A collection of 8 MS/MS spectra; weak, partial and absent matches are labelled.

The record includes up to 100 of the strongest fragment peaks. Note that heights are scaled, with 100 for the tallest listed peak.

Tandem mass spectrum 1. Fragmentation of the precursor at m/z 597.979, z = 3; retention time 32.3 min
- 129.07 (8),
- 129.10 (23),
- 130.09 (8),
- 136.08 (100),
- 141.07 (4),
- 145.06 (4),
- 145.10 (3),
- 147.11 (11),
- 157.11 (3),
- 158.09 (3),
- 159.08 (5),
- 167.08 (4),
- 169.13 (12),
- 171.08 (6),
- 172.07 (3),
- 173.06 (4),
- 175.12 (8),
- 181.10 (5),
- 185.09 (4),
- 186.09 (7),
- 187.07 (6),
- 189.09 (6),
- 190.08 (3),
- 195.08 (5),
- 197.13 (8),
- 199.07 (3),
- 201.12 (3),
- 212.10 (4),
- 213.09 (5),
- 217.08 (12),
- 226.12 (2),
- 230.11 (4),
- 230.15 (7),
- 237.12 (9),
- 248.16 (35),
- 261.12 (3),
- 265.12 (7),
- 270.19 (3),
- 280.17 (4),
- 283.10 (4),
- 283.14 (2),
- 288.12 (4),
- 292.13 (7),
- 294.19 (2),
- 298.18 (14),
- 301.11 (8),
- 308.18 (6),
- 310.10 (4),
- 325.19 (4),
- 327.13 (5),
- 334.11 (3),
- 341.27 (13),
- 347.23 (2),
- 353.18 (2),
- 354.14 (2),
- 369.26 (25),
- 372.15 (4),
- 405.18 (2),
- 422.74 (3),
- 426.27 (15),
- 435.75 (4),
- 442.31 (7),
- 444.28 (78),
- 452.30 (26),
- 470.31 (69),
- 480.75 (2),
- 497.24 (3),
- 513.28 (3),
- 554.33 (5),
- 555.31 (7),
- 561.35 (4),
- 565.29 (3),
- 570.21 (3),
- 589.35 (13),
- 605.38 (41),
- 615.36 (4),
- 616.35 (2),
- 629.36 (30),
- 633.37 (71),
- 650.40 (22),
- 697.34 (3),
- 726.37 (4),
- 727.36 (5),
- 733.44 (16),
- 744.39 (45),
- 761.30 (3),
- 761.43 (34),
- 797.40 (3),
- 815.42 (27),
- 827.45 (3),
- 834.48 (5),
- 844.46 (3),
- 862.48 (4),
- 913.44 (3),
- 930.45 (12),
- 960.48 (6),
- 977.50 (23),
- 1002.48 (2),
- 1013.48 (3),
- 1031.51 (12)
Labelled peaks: 147.11 (y1), 248.16 (y2), 347.23 (y3), 444.28 (y4), 629.36 (y6), 744.39 (y7), 815.42 (y8), 930.45 (y9), 1031.51 (y10), 270.19 (b2), 369.26 (b3), 470.31 (b4), 633.37 (b5), 761.43 (b6), 862.48 (b7), 977.50 (b8), 129.10 (y1-H2O), 130.09 (y1-NH3), 230.15 (y2-H2O), 426.27 (y4-H2O), 554.33 (y5-H2O), 555.31 (y5-NH3), 726.37 (y7-H2O), 727.36 (y7-NH3), 1013.48 (y10-H2O), 452.30 (b4-H2O), 615.36 (b5-H2O), 308.18 (b5-H2O^2), 844.46 (b7-H2O), 422.74 (b7-H2O^2), 960.48 (b8-NH3), 480.75 (b8-NH3^2), 341.27 (a3), 442.31 (a4), 605.38 (a5), 733.44 (a6), 834.48 (a7), 145.06 (int. N(deam)G-CO), 158.09 (int. GQ-CO), 159.08 (int. DA-CO), 169.13 (int. PV-CO), 173.06 (int. N(deam)G), 186.09 (int. GQ), 187.07 (int. DA), 189.09 (int. TD-CO), 197.13 (int. PV), 199.07 (int. TD-H2O), 201.12 (int. VT), 212.10 (int. QT-H2O), 217.08 (int. TD), 226.12 (int. QP), 230.11 (int. QT), 237.12 (int. TY-CO), 265.12 (int. TY), 280.17 (int. PVT-H2O), 283.14 (int. GQP), 288.12 (int. TDA), 292.13 (int. YQ), 298.18 (int. PVT), 301.11 (int. N(deam)GQ), 325.19 (int. QPV), 372.15 (int. AN(deam)GQ), 136.08 (immonium Y)
Proposed sequence: RLVTYQTDAN(deam)GQPVTK (prob. 0.99)
Molecular formula: C77H126N22O27
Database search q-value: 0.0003
Precursor neutral mass: 1790.915 Da

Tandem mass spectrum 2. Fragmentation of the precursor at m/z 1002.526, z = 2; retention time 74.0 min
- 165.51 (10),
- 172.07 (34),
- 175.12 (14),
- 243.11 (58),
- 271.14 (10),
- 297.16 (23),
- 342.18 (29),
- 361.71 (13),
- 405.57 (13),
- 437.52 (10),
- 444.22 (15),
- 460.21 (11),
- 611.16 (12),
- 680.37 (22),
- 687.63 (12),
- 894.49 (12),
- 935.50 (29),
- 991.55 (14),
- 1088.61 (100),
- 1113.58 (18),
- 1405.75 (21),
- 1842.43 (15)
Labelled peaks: no ion series assigned
Proposed sequence: not identified
Precursor neutral mass: 2003.037 Da

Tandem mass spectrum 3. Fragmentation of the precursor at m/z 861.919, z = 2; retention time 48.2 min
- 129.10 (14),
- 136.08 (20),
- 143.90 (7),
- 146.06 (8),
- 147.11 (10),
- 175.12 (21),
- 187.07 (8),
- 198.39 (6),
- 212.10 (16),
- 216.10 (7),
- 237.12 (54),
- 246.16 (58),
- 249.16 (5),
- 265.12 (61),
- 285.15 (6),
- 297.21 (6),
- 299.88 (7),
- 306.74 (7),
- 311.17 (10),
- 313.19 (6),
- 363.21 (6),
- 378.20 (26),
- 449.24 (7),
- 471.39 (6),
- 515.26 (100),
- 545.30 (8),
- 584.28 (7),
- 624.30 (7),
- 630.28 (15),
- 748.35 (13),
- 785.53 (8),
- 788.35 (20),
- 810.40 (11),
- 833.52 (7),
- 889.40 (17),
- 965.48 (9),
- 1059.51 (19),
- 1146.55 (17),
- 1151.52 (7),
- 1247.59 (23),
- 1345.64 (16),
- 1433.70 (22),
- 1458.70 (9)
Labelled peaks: 175.12 (y1), 246.16 (y2), 515.26 (y5), 630.28 (y6), 788.35 (y8), 889.40 (y9), 1059.51 (y11), 1146.55 (y12), 1345.64 (y14), 1458.70 (y15), 265.12 (b2), 378.20 (b3), 449.24 (b4), 1247.59 (b13-H2O), 237.12 (a2), 187.07 (int. DA), 216.10 (int. QS), 313.19 (int. LAQ), 136.08 (immonium Y)
Proposed sequence: TYLAQSGLTGTN(deam)GPDAR (prob. 0.99)
Molecular formula: C72H115N21O28
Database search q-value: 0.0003
Precursor neutral mass: 1721.823 Da

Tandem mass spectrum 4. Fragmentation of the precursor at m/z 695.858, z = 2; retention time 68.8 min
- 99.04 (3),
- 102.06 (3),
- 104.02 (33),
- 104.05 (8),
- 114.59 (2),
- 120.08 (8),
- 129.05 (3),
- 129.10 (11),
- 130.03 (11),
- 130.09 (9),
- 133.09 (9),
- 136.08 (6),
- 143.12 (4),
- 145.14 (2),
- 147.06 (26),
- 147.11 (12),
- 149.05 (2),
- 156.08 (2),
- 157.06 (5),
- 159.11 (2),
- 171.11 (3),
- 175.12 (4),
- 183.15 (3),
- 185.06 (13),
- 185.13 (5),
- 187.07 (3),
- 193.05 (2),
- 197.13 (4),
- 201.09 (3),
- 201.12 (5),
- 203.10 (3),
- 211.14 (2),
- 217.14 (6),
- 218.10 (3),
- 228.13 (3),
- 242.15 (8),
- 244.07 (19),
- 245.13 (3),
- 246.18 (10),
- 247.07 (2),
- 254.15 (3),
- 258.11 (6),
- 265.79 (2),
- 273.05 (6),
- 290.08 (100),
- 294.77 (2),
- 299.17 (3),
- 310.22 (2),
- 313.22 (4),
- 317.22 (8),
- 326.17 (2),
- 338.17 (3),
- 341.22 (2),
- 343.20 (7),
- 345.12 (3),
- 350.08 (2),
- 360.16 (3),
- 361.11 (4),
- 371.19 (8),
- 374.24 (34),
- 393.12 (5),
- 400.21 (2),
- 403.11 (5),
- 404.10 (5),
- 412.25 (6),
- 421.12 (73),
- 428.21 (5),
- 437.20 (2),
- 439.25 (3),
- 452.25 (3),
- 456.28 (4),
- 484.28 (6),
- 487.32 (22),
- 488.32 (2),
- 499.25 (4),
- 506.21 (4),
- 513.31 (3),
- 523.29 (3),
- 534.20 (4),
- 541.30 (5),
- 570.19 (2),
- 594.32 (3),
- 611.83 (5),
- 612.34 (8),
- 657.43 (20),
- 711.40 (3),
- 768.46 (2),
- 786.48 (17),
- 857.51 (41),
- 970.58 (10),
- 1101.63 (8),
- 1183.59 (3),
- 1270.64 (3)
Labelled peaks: no ion series assigned
Proposed sequence: no peptide assigned
Precursor neutral mass: 1389.701 Da

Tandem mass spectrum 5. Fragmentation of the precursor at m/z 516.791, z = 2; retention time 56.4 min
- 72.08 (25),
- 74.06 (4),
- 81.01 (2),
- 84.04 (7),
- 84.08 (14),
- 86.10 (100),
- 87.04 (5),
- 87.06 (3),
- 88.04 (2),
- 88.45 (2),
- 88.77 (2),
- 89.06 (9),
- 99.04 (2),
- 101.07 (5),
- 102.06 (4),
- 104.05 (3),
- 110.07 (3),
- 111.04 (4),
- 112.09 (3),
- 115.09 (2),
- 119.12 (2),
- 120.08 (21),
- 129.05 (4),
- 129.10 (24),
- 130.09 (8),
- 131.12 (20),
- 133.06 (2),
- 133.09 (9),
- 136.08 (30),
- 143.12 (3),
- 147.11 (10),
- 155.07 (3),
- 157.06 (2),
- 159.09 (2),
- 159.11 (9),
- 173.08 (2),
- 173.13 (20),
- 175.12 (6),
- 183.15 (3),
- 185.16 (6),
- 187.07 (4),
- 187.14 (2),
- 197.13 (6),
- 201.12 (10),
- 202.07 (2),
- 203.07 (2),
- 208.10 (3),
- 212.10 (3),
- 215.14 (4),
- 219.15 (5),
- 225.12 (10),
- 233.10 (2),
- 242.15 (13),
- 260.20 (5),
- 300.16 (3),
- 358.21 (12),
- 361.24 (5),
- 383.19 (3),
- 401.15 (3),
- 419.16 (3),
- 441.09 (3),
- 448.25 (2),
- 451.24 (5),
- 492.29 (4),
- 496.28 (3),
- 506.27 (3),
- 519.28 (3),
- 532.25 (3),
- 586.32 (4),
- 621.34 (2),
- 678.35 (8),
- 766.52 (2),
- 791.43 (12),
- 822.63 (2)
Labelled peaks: 147.11 (y1), 260.20 (y2), 361.24 (y3), 492.29 (y4), 678.35 (y6), 791.43 (y7), 242.15 (b2), 129.10 (y1-H2O), 130.09 (y1-NH3), 451.24 (y8-H2O^2), 225.12 (b2-NH3), 300.16 (int. LGE), 419.16 (int. GEMT), 74.06 (immonium T), 84.04 (immonium E-H2O), 84.08 (immonium K-NH3), 86.10 (immonium L/I), 101.07 (immonium Q), 102.06 (immonium E), 104.05 (immonium M)
Proposed sequence: LQLGEMTLK (prob. 0.99)
Molecular formula: C45H81N11O14S
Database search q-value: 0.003
Precursor neutral mass: 1031.567 Da

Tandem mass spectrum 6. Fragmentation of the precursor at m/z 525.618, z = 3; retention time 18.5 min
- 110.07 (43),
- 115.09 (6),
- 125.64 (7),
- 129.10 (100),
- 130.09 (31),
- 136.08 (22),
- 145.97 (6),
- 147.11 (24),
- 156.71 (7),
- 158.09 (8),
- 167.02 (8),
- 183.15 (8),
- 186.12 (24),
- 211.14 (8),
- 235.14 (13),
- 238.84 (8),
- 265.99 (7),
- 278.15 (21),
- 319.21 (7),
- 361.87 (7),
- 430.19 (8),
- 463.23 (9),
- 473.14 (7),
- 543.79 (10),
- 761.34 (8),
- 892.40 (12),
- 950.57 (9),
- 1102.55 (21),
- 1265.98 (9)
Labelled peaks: 147.11 (y1), 278.15 (y2), 1102.55 (y10), 186.12 (b2), 129.10 (y1-H2O), 130.09 (y1-NH3), 430.19 (int. DSQV)
Proposed sequence: KGTGKPLANDSQVMK at M+1 (prob. 0.90)
Molecular formula: C66H116N20O22S
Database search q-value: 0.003
Precursor neutral mass: 1573.832 Da (M+1 peak)

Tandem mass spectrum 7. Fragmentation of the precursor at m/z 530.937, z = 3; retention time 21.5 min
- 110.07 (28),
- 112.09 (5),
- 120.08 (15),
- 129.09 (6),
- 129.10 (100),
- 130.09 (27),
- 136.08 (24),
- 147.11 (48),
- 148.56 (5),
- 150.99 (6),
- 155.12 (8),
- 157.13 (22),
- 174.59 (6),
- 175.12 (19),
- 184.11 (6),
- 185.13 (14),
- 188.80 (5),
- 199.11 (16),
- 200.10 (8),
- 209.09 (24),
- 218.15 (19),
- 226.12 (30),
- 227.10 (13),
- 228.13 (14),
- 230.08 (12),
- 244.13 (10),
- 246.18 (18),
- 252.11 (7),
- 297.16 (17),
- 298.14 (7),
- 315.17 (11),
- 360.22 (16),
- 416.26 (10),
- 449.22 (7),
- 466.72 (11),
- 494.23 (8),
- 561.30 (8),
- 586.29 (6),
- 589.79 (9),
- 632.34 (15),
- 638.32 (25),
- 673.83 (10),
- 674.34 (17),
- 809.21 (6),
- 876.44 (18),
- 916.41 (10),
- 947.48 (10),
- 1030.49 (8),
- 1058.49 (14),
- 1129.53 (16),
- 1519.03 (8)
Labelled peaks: 147.11 (y1), 218.15 (y2), 360.22 (y4), 589.79 (y11^2), 638.32 (y12^2), 673.83 (y13^2), 244.13 (b2), 315.17 (b3), 129.10 (y1-H2O), 130.09 (y1-NH3), 226.12 (b2-H2O), 227.10 (b2-NH3), 297.16 (b3-H2O), 298.14 (b3-NH3), 112.09 (immonium R-NH3), 136.08 (immonium Y)
Proposed sequence: DKAPEAYRPSDAAAK at M+1 (prob. 0.90)
Molecular formula: C68H108N20O24
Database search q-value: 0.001
Precursor neutral mass: 1589.789 Da (M+1 peak)

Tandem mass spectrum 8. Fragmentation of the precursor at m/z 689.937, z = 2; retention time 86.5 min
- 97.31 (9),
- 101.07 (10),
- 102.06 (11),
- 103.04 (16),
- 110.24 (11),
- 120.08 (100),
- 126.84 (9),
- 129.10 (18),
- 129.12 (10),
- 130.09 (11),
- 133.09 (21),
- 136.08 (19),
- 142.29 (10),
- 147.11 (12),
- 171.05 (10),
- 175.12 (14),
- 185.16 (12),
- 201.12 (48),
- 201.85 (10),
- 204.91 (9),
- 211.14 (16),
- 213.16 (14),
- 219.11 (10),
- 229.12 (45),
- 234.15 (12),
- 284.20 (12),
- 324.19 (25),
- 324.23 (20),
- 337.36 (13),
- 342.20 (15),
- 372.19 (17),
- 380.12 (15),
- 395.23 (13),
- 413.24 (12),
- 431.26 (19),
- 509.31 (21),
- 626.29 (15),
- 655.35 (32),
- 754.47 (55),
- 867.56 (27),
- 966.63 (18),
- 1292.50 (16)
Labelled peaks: no ion series assigned
Proposed sequence: no confident match
Precursor neutral mass: 1377.859 Da

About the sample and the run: Peptides were generated by digestion with trypsin. The mass spectrometer used was Q Exactive, with HCD as the fragmentation method.